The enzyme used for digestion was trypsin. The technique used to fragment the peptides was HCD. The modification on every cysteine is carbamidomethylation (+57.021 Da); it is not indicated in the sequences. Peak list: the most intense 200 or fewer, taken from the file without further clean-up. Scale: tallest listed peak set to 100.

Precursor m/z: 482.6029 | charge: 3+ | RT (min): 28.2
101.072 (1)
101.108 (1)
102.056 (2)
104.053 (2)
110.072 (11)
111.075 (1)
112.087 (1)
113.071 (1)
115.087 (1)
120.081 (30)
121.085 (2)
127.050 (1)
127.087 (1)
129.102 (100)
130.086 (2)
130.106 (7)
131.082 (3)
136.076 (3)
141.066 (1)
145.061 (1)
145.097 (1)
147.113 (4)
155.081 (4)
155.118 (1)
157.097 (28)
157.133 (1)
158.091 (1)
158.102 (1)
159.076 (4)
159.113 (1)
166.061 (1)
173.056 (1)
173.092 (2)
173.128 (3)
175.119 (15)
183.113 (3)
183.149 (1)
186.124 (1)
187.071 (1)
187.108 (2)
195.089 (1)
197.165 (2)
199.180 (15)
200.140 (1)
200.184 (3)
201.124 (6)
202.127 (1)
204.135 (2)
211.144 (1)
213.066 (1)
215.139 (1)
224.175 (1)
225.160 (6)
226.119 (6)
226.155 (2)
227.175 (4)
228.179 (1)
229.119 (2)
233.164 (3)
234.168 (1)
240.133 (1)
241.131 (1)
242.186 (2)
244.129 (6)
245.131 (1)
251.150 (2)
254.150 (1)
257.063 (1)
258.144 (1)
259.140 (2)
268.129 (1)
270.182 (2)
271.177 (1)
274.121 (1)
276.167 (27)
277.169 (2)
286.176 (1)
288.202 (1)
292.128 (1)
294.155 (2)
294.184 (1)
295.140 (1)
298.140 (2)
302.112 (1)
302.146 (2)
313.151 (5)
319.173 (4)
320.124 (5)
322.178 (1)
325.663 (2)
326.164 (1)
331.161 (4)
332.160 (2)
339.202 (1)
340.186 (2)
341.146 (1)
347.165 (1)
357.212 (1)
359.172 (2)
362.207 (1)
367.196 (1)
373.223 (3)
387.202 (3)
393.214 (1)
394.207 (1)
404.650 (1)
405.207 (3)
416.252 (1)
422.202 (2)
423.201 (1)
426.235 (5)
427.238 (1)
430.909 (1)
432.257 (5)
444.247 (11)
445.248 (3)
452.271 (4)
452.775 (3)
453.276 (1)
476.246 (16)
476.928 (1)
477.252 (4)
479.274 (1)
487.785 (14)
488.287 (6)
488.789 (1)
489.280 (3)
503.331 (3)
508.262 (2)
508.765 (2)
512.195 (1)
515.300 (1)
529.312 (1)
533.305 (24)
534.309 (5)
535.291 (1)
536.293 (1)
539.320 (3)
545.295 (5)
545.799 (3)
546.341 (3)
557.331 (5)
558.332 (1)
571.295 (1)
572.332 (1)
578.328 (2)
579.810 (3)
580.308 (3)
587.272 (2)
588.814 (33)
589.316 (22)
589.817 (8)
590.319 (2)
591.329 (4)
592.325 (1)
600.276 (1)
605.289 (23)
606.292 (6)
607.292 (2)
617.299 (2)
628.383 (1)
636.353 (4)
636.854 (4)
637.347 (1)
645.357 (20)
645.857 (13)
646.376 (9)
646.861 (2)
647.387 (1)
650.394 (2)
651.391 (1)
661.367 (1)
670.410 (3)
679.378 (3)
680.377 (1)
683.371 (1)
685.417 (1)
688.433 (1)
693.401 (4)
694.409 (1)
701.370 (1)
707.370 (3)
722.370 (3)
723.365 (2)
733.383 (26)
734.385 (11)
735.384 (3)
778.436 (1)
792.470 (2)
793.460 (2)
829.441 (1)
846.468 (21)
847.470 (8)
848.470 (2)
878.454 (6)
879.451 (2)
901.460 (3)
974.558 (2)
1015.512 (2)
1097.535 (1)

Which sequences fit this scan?
#1 (+43.01)-LLSDKLKEAETR	secure, 99%

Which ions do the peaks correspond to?
175.12  y1
276.17  y2
405.21  y3
476.25  y4
605.29  y5
733.38  y6
367.20  y6²⁺
846.47  y7
974.56  y8
487.79  y8²⁺
545.30  y9²⁺
588.81  y10²⁺
645.36  y11²⁺
157.10  b1
270.18  b2
357.21  b3
158.09  y1-NH3
259.14  y2-NH3
387.20  y3-H2O
829.44  y7-NH3
479.27  y8-NH3²⁺
579.81  y10-H2O²⁺
339.20  b3-H2O
129.10  a1
242.19  a2
476.93  parent-NH3³⁺
173.13  internal LS-CO
183.11  internal LS-H2O
201.12  internal LS
240.13  internal KE-H2O
244.13  internal DK
258.14  internal KE
313.15  internal SDK-H2O
331.16  internal SDK
444.25  internal LSDK
101.11  imm. K
102.06  imm. E
112.09  imm. R-NH3
130.11  a1+i
158.10  b1+i
202.13  internal LS+i
245.13  internal DK+i
277.17  y2+i
445.25  internal LSDK+i
477.25  y4+i
488.29  y8²⁺+i
488.79  y8²⁺+2i
545.80  y9²⁺+i
580.31  y10-H2O²⁺+i
589.32  y10²⁺+i
589.82  y10²⁺+2i
590.32  y10²⁺+3i
606.29  y5+i
607.29  y5+2i
645.86  y11²⁺+i
734.39  y6+i
735.38  y6+2i
847.47  y7+i
848.47  y7+2i